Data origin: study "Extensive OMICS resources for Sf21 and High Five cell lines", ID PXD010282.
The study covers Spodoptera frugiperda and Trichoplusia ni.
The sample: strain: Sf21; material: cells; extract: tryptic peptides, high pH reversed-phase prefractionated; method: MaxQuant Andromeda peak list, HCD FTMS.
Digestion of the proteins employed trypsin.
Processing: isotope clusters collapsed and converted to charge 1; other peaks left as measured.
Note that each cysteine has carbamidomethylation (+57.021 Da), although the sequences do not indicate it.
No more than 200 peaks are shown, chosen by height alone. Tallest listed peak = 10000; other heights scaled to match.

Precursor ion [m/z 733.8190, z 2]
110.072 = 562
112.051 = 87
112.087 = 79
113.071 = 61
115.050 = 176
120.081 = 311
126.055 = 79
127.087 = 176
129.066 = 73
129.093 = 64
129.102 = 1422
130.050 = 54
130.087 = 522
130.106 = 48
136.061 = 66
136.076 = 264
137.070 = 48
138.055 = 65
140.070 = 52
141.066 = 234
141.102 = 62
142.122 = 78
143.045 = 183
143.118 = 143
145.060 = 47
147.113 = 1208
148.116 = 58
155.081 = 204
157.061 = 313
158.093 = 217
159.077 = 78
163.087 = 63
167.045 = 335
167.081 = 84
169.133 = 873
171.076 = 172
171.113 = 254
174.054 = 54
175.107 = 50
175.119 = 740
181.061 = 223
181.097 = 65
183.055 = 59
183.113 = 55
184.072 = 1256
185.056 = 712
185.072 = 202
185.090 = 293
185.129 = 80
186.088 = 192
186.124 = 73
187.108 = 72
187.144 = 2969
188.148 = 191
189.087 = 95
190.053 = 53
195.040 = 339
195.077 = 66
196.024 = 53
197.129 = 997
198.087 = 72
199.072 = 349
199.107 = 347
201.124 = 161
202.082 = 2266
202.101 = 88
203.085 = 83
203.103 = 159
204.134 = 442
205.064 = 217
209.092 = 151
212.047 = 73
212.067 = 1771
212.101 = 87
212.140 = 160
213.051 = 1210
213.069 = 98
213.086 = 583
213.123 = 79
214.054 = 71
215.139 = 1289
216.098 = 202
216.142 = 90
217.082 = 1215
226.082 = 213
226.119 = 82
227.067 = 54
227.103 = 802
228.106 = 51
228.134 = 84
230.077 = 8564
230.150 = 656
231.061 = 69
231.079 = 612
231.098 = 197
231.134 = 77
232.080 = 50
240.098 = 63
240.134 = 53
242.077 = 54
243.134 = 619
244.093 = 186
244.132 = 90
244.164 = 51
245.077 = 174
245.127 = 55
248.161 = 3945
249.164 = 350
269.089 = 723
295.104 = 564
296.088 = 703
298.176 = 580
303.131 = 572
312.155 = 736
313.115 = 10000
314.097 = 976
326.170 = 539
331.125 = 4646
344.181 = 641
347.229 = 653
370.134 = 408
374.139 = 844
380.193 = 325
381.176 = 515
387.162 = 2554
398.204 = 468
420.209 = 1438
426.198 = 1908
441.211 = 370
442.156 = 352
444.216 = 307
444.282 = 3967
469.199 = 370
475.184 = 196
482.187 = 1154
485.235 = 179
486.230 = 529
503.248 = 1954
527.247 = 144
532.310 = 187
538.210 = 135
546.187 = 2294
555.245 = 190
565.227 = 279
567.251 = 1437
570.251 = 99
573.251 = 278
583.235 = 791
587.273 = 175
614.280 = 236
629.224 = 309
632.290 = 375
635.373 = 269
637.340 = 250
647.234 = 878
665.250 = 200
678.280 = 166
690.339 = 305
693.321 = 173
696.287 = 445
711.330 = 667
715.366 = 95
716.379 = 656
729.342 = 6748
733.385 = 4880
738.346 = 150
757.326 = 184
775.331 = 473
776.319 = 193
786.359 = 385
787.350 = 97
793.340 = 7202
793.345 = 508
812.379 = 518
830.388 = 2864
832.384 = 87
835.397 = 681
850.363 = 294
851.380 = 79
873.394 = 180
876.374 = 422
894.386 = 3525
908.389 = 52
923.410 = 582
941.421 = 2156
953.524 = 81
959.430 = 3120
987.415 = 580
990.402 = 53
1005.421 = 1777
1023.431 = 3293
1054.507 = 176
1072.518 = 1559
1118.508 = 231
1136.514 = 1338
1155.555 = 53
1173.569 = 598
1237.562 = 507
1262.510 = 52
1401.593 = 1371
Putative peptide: NDTIETPEM[Oxidation]GDTK, very strong
Mods: oxidation on M9; Formula: C58H95N15O27S; Matched intensity: 67%; Cleavages seen: 9 of 12; Protein: WD repeat-containing protein 47 isoform X1 (LOC118269030, A0A9R0E7G7); Protein positions: 541-553; Organism: Spodoptera frugiperda; Residues the ladder does not order: N1-D2, E8-M9, G10-D11
Fragment annotation:
ion	m/z
y1-H2O	129.102
y1-NH3	130.087
y1-H2O 13C	130.106
y1	147.113
y1 13C	148.116
int TP-CO	171.113
int TP-H2O	181.097
int TI-CO	187.144
int TI-CO 13C	188.148
int DT-CO	189.087
int TI-H2O	197.129
int DT-H2O	199.072
int TP	199.107
a2	202.082
a2 13C	203.085
int ET-CO	203.103
int M[Oxidation]G	205.064
int PE-H2O	209.092
b2-H2O	212.067
b2-NH3	213.051
int ET-H2O	213.086
int TI	215.139
int TI 13C	216.142
int DT	217.082
int PE	227.103
int PE 13C	228.106
b2	230.077
y2-H2O	230.150
b2 13C	231.079
int ET	231.098
y2-NH3	231.134
b2 13C2	232.080
int IE	243.134
y2	248.161
y2 13C	249.164
a3	303.131
b3-H2O	313.115
b3-NH3	314.097
int TIE-H2O	326.170
b3	331.125
int TIE	344.181
int PEM[Oxidation]	374.139
y4	420.209
b4-H2O	426.198
int TPEM[Oxidation]	475.184
y5-CH4SO	503.248
int PEM[Oxidation]GD	546.187
b5-H2O	555.245
b5	573.251
y6-CH4SO	632.290
int PEM[Oxidation]GDT	647.234
y6-H2O	678.280
y6	696.287
y7-CH4SO	729.342
y7-H2O	775.331
y7-NH3	776.319
y7	793.340
y8-CH4SO	830.388
y8-H2O	876.374
y8	894.386
y9-CH4SO	959.430
y9-H2O	1005.421
y9	1023.431
y10-CH4SO	1072.518
y10-H2O	1118.508
y10	1136.514
y11-CH4SO	1173.569
y11	1237.562